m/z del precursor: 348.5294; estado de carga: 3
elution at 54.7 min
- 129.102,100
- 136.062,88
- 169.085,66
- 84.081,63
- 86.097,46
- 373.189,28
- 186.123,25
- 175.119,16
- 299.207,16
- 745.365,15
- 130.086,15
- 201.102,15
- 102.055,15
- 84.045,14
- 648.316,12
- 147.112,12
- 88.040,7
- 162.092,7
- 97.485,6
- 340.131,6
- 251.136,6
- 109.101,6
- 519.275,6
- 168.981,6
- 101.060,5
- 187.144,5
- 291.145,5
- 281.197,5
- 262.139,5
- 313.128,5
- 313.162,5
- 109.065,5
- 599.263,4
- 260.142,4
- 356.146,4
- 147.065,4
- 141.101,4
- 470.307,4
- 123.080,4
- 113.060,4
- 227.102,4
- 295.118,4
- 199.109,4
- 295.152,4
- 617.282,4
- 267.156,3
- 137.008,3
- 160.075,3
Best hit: GKIPEEKDK - 0.99
Backbone bonds with an ion: 6 of 8
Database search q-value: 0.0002
Source protein: Microtubule associated protein 1A (EGK_17426, G7MX09)
Species: Macaca mulatta
Residues the ladder does not order: G1-K2, E6-K7
Assigned peaks: 129.10: y1-H2O, 84.08: K-NH3 immonium, 86.10: L/I immonium, 373.19: y6 2+, 186.12: b2, 299.21: b3, 745.37: y6, 130.09: y1-NH3, 102.06: E immonium, 84.05: E-H2O immonium, 648.32: y5, 147.11: y1, 88.04: D immonium, 251.14: y4-H2O 2+, 519.28: y4, 281.20: b3-H2O, 262.14: y2, 599.26: int PEEKD, 260.14: y4 2+, 356.15: int PEE, 141.10: b3-H2O 2+

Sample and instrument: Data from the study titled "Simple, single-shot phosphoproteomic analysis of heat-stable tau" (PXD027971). The study's record names Macaca mulatta and Rattus norvegicus. Experimental condition: material: dorsolateral prefrontal cortex; time: 15.5 years of age; age group: young; extract: heat-stable fraction, TiO2 phosphopeptide enrichment. The digest was prepared with trypsin. Acquisition instrument: Q Exactive.